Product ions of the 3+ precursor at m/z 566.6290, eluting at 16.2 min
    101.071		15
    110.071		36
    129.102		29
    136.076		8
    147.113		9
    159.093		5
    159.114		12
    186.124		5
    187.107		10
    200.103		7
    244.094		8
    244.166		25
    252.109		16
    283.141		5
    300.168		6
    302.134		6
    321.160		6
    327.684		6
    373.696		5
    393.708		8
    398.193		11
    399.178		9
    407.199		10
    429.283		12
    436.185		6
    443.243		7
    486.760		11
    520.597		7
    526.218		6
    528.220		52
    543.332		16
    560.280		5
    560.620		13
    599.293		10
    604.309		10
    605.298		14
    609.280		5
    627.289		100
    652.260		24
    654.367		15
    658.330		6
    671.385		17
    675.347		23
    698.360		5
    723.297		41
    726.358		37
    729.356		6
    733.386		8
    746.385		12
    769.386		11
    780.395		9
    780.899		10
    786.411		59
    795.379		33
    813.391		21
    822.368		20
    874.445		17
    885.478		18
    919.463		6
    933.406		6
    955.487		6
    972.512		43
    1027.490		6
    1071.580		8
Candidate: HNFEVVSVDQNGKPK
Probability correct: 99%
Modified residues: none
Mass error: +7.0 ppm
Cleavages seen: 12 of 14
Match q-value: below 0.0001
From protein: Alpha-2-macroglobulin domain protein (Celly_1124, F0RFK4)
Location: 859-873
Precursor neutral mass: 1696.865 Da
Annotation: y1+ at 147.113; y2+ at 244.166; y4+ at 429.283; y6+ at 671.385; y7+ at 786.411; y7++ at 393.708; y8+ at 885.478; y8++ at 443.243; y9+ at 972.512; y9++ at 486.760; y10+ at 1071.580; y14++ at 780.899; b2+ at 252.109; b3+ at 399.178; b4+ at 528.220; b5+ at 627.289; b6+ at 726.358; b7+ at 813.391; b7++ at 407.199; b9+ at 1027.490; y1-H2O+ at 129.102; y6-NH3++ at 327.684; y7-NH3+ at 769.386; y9-NH3+ at 955.487; b5-H2O+ at 609.280; b7-H2O+ at 795.379; b7-H2O++ at 398.193; a5+ at 599.293; a6+ at 698.360; precursor-H2O+++ at 560.620; internal-VS-CO at 159.114; internal-GK at 186.124; internal-VS at 187.107; internal-DQ at 244.094; internal-NGK at 300.168; internal-SVD at 302.134; immonium Q at 101.071; immonium H at 110.071

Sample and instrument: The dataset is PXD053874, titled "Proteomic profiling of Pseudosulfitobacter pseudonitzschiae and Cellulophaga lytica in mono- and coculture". Species listed for the study: Cellulophaga lytica and Pseudosulfitobacter pseudonitzschiae. The sample: material: cells from agar colonies; medium: RMAR agar (1.2% agar). Protease for the digest: trypsin. Data were collected with HCD fragmentation on Orbitrap Exploris 480.